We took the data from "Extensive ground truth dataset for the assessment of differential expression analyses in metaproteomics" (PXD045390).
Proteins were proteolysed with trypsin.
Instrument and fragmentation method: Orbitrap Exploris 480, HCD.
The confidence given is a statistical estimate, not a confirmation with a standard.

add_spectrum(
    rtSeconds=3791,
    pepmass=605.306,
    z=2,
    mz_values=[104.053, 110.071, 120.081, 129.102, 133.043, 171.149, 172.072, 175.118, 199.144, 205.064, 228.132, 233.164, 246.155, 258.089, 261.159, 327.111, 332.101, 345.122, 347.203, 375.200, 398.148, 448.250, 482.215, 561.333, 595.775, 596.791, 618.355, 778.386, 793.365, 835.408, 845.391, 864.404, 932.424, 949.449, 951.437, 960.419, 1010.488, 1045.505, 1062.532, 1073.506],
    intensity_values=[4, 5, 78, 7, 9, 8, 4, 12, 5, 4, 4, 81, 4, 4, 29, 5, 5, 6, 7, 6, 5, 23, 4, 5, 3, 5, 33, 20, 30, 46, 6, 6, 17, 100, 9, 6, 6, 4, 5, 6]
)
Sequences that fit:
* FLNGC(+57.02)GITTAR (prob. 99%)
Modified residues: carbamidomethylation on C5
Elemental formula: C51H84N16O16S
Calculated mass: 1208.5972 Da
Share of listed intensity explained: 80%
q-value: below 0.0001
Observed mass: 1208.597 Da
Order taken from the database: none
Fragment assignments:
- 120.081: F immonium
- 133.043: C(cam) immonium
- 172.072: internal-NG
- 175.118: y1
- 228.132: internal-LN
- 233.164: a2
- 246.155: y2
- 261.159: b2
- 332.101: internal-NGC(+57.02)
- 347.203: y3
- 375.200: b3
- 448.250: y4
- 561.333: y5
- 596.791: parent-NH3²⁺
- 618.355: y6
- 778.386: y7
- 835.408: y8
- 845.391: b8-H2O
- 932.424: y9-NH3
- 949.449: y9
- 1045.505: y10-NH3
- 1062.532: y10
Further peaks fit a co-eluting peptide: C(+57.02)PSAPVDFC(+57.02)R [z=2] - b2 258.089, b3 345.122, y3 482.215, y6 793.365, y7 864.404, y8 951.437